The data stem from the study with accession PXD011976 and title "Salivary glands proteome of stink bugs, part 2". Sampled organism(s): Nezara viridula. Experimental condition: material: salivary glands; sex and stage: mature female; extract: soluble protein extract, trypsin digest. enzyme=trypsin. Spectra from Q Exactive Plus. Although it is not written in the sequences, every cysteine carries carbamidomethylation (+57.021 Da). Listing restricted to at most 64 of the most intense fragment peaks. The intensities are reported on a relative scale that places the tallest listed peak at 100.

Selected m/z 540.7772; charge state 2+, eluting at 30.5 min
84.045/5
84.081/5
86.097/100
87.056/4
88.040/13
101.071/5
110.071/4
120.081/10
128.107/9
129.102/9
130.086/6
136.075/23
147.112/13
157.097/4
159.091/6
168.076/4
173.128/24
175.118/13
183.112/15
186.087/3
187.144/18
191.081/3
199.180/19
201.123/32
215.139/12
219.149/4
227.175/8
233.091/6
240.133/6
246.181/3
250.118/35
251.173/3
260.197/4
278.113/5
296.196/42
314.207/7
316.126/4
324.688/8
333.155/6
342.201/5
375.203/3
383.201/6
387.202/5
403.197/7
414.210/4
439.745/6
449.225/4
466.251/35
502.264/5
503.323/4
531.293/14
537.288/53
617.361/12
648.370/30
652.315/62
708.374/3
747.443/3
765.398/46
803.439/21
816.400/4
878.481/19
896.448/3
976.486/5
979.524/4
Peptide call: NYWNSGVLK
Confidence in the match: 0.99
Also possible: n/a
Matched intensity: 29%
Protein match: MICOS complex subunit MIC13 (NEZAVI_LOCUS12512, A0A9P0HLU3)
Protein's organism: Nezara viridula
Residues whose order the peaks leave open: N1-Y2, S5-V7
Matched peaks: 86.10 -> Imm-L/I | 250.12 -> a2 | 136.08 -> Imm-Y | 803.44 -> y7 | 147.11 -> y1 | 617.36 -> y6 | 129.10 -> y1-H2O | 159.09 -> Imm-W | 130.09 -> y1-NH3 | 84.08 -> Imm-K-NH3 | 278.11 -> b2 | 503.32 -> y5 | 260.20 -> y2 | 87.06 -> a1